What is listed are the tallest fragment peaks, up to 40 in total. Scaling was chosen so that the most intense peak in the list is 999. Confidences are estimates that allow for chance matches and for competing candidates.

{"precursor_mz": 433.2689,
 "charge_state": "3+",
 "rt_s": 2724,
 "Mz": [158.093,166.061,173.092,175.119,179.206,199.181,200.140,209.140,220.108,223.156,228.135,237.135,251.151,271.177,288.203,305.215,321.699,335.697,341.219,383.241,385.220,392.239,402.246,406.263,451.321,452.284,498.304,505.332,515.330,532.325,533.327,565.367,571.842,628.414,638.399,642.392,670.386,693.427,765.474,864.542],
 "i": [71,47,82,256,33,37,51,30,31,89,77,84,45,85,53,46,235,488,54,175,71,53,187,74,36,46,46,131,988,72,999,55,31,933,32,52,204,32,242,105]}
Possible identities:
1) (+304.21)-EVHILNLR | very high
Molecular formula: C52[13C]7H101N15[15N]2O15
Precursor error: +0.8 ppm
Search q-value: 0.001
Taxon: Mus musculus
Precursor neutral mass: 1296.785 Da
Stretches of unproven order: none
Annotated peaks:
m/z 175.119: y1
m/z 288.203: y2
m/z 402.246: y3
m/z 515.330: y4
m/z 628.414: y5
m/z 765.474: y6
m/z 383.241: y6²⁺
m/z 864.542: y7
m/z 533.327: b2
m/z 670.386: b3
m/z 335.697: b3²⁺
m/z 392.239: b4²⁺
m/z 158.093: y1-NH3
m/z 271.177: y2-NH3
m/z 385.220: y3-NH3
m/z 498.304: y4-NH3
m/z 406.263: a1
m/z 505.332: a2
m/z 642.392: a3
m/z 200.140: internal LN-CO
m/z 209.140: internal VH-CO
m/z 223.156: internal HI-CO
m/z 228.135: internal LN
m/z 237.135: internal VH
m/z 251.151: internal HI
m/z 341.219: internal ILN
m/z 305.215: whole tag

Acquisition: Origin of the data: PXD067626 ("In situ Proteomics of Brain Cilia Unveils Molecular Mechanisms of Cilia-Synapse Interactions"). The material is from Mus musculus. Recorded for this sample: extract: streptavidin-enriched biotinylated proteins; fraction: fraction 7. The digest was prepared with trypsin. Fragmentation = HCD.